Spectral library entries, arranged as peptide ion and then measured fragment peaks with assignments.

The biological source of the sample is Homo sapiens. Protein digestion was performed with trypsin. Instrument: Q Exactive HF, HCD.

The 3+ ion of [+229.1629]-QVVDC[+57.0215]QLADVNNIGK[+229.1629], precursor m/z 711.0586
110.072; 5
133.043; 13 <imm C(cam)>
133.061; 11
173.150; 3
178.065; 6
184.072; 4
185.056; 4
185.128; 3 <int LA>
187.108; 7 <int VD-CO>
198.087; 4
200.139; 3
212.067; 5
214.119; 4 <int VN>
215.103; 9 <int VD>
229.093; 8 <int NN>
230.170; 40 <cleaved tag>
264.689; 3
276.065; 11 <int DC[+57.0215]>
278.686; 11
289.096; 10 <int C[+57.0215]Q>
293.091; 2
300.155; 5 <int LAD>
328.161; 3 <int VNN>
330.234; 6 <a1>
336.200; 8
344.713; 4
357.159; 3
358.229; 29 <b1>
370.710; 3
376.276; 17 <y1>
395.227; 3
404.124; 6 <int DC[+57.0215]Q>
416.215; 2
429.302; 7 <a2>
433.297; 100 <y2>
450.743; 6
457.297; 58 <b2>
472.297; 3
528.371; 5 <a3>
546.381; 22 <y3>
556.366; 61 <b3>
635.360; 5
643.398; 4 <y4-NH3>
660.424; 14 <y4>
671.393; 71 <b4>
688.419; 3
740.414; 10
757.441; 10 <y5-NH3>
772.419; 4
774.467; 18 <y5>
785.437; 3
803.428; 8 <a5>
831.423; 21 <b5>
848.450; 12
868.473; 7
873.535; 4 <y6>
931.487; 10 <a6>
959.482; 41 <b6>
971.536; 3 <y7-NH3>
988.563; 5 <y7>
994.470; 4
1042.575; 3 <y8-NH3>
1072.566; 6 <b7>
1258.630; 7 <b9>
Estimated confidence: near certain

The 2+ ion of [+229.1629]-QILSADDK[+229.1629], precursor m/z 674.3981
110.071; 2
155.126; 3
173.150; 13
175.156; 4
176.160; 5
176.166; 2
186.153; 9
188.160; 5
199.180; 2 <int IL-CO>
200.103; 2
204.110; 3
222.157; 2
227.175; 1 <int IL>
229.167; 4
230.170; 100 <cleaved tag>
230.176; 7
247.197; 9
248.181; 2
313.244; 2
330.233; 31 <a1>
331.217; 2
344.213; 1
357.225; 2
358.228; 78 <b1>
359.249; 2 <y1-NH3>
375.273; 2
376.275; 51 <y1>
426.291; 2
443.318; 14 <a2>
445.261; 2
470.311; 1
470.329; 3
471.312; 36 <b2>
491.302; 26 <y2>
546.308; 4
556.401; 3 <a3>
584.397; 22 <b3>
603.333; 3
606.330; 9 <y3>
610.281; 2
643.434; 3 <a4>
653.419; 3 <b4-H2O>
665.885; 2 <parent-NH3++>
671.428; 11 <b4>
677.366; 9 <y4>
724.457; 3 <b5-H2O>
742.466; 4 <b5>
746.389; 2 <y5-H2O>
764.398; 22 <y5>
840.467; 2 <b6-NH3>
857.492; 13 <b6>
877.482; 15 <y6>
972.517; 10 <b7>
990.571; 11 <y7>
1039.555; 1
1100.620; 1
1101.605; 2
1118.630; 3
1173.647; 1
1175.649; 4
1189.660; 5
1190.661; 7
1192.671; 6
1193.669; 17
Estimated confidence: near certain